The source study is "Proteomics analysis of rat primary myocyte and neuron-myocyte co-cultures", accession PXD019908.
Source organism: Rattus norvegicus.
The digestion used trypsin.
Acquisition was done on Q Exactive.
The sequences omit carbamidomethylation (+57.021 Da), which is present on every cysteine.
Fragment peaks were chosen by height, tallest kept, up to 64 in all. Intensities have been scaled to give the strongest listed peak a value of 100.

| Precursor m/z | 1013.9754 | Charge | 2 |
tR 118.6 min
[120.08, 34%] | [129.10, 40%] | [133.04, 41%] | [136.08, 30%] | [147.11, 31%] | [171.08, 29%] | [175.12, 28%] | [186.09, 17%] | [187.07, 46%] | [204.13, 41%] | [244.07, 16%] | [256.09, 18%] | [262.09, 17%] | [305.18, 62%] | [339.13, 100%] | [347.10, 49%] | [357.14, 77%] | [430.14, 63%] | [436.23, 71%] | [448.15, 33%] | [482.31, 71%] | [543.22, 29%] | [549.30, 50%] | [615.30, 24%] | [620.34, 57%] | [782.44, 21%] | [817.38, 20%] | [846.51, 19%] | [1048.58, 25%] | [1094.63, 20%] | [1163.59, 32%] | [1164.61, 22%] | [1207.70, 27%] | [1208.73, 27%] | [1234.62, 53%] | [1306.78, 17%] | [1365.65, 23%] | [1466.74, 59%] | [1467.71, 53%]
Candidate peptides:
  ADCTITMADSDLLALMTGK (0.99)
Elemental formula: C83H143N21O31S3
Calculated mass: 2025.9421 Da
Mass error: -2.9 ppm
Stretches of unproven order: A1-D2, S10-D11
Explained peaks: 436.23 = y4, 430.14 = b4-18, 305.18 = y3, 1466.74 = y14, 620.34 = y6, 1234.62 = y12, 549.30 = y5, 347.10 = b3, 187.07 = b2, 133.04 = immonium C(cam), 204.13 = y2, 129.10 = y1-18, 448.15 = b4, 1163.59 = y11, 147.11 = y1, 543.22 = b5-18, 1048.58 = y10, 1365.65 = y13, 846.51 = y8